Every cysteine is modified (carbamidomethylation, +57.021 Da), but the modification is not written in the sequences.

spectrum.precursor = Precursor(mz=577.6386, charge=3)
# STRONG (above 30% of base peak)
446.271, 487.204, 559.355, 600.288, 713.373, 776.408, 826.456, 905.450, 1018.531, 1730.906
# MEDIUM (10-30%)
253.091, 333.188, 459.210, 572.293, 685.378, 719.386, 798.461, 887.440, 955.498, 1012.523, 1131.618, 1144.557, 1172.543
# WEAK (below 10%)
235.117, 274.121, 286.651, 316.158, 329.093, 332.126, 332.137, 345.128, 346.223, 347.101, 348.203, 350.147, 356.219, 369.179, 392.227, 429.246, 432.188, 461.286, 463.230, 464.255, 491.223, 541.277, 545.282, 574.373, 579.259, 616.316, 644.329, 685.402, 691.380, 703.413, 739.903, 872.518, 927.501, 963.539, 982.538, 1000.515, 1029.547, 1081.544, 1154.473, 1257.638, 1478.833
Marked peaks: y3 +ASR (333.188); y4 +I (446.271); y5 +L (559.355); y6 +C (719.386); y7 +G (776.408); y8 +E (905.450); y9 +I (1018.531); y10 +L (1131.618); y12^2+ +HL (691.380); y13^2+ +P (739.903); b2 +HD (253.091); b3 +P (350.147); b4 +H (487.204); b5 +L (600.288); b6 +L (713.373); b7 +I (826.456); b8 +E (955.498); b9 +G (1012.523); b10 +C (1172.543); y3-NH3 (316.158); y4-NH3 (429.246); y8-H2O (887.440); y9-H2O (1000.515); b3-H2O (332.137); a4 (459.210); a5 (572.293); a6 (685.378); a7 (798.461); a8 (927.501); a10 (1144.557); precursor (1730.906); PH internal (235.117); CL internal (274.121); EGC-H2O internal (329.093); EGC internal (347.101); PHL internal (348.203); LIE internal (356.219); PHLL internal (461.286); DPHL internal (463.230); PHLLI internal (574.373); PHLLIE internal (703.413)
Putative peptide: HDPHLLIEGCLIASR (near certain, 99%)
Modifications: only the fixed ones; Formula: C75H123N23O22S; Share of listed intensity explained: 91%; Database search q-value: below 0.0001; Measured neutral mass: 1729.894 Da; Residues the ladder does not order: H1-D2, A13-R15

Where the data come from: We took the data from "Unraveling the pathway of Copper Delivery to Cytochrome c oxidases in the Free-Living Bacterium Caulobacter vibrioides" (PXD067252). In terms of species, the sample is from Caulobacter vibrioides NA1000. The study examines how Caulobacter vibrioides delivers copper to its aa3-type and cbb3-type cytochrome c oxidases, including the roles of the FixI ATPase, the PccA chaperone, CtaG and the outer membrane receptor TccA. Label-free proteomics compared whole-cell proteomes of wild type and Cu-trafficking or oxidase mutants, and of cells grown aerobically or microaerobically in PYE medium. Conditions of this sample: strain: NA1000; material: whole cells. For digestion, trypsin was used. Measurements were performed with timsTOF Pro as the instrument.